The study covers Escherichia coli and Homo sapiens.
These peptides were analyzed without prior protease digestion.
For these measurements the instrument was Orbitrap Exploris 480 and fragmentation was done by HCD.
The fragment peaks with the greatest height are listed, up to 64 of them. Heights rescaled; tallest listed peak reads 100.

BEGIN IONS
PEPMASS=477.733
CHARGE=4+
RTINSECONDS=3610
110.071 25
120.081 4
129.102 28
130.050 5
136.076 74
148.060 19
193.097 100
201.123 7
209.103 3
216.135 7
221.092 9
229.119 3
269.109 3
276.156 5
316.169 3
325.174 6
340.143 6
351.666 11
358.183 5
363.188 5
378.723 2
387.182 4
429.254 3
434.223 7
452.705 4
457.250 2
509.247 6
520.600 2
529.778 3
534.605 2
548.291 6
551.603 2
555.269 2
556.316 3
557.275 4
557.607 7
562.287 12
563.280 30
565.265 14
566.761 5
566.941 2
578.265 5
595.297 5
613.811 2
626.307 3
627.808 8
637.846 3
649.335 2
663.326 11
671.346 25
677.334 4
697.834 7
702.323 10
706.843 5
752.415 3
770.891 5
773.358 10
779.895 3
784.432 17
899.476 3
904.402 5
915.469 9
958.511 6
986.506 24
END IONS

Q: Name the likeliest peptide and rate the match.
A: {"GYSNRVVDLMAHMASKE": 0.99}

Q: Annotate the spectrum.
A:
110.071,Imm-H
130.050,y1-H2O
136.076,Imm-Y
148.060,y1
193.097,a2
201.123,internal DL-CO
209.103,y4-NH3^2+
216.135,internal SK
221.092,b2
229.119,internal DL
269.109,internal HM
276.156,y2
316.169,internal LMA
340.143,internal MAH
351.666,y6^2+
358.183,internal SNR
363.188,y3
387.182,y7^2+
434.223,y4
452.705,y8^2+
457.250,internal SNRV
509.247,y9^2+
563.280,y15^3+
565.265,y5
566.761,y10^2+
578.265,b5
663.326,b12-H2O^2+
677.334,b6
702.323,y6
773.358,y7
904.402,y8
986.506,b9-H2O

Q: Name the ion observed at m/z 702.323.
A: The ion y6 accounts for m/z 702.323: the last 6 residues (HMASKE), charge 1+.

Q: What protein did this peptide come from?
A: Glyceraldehyde-3-phosphate dehydrogenase (GAPDH, P04406, Homo sapiens), residues 319 to 335.

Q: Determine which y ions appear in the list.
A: y1, y2, y3, y4, y5, y6, y7, y8, y9, y10 and y15.

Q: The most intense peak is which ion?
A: The ion a2 accounts for m/z 193.097: the first 2 residues (GY), charge 1+, minus CO.